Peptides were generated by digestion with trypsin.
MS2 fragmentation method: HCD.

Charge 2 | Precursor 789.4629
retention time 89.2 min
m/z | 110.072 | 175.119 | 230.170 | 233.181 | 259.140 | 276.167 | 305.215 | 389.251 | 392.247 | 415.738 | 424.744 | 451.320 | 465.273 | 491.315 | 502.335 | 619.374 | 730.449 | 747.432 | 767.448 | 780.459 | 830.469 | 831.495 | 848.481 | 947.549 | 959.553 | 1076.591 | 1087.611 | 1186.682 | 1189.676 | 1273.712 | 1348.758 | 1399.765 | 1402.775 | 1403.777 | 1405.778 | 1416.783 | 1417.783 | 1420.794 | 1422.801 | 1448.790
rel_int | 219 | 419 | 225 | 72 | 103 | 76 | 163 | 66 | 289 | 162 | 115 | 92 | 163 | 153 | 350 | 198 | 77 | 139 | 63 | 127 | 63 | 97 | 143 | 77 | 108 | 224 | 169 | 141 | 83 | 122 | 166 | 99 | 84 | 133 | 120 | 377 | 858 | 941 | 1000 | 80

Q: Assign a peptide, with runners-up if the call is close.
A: (tmtpro)-SVQQTVELLTR (0.99)

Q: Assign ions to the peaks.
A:
- 175.119: y1
- 259.140: y2-17
- 276.167: y2
- 305.215: cleaved tag
- 389.251: y3
- 392.247: b1
- 491.315: b2
- 502.335: y4
- 619.374: b3
- 730.449: y6
- 747.432: b4
- 780.459: p-18^2
- 830.469: b5-18
- 831.495: y7
- 848.481: b5
- 947.549: b6
- 959.553: y8
- 1076.591: b7
- 1087.611: y9
- 1186.682: y10
- 1189.676: b8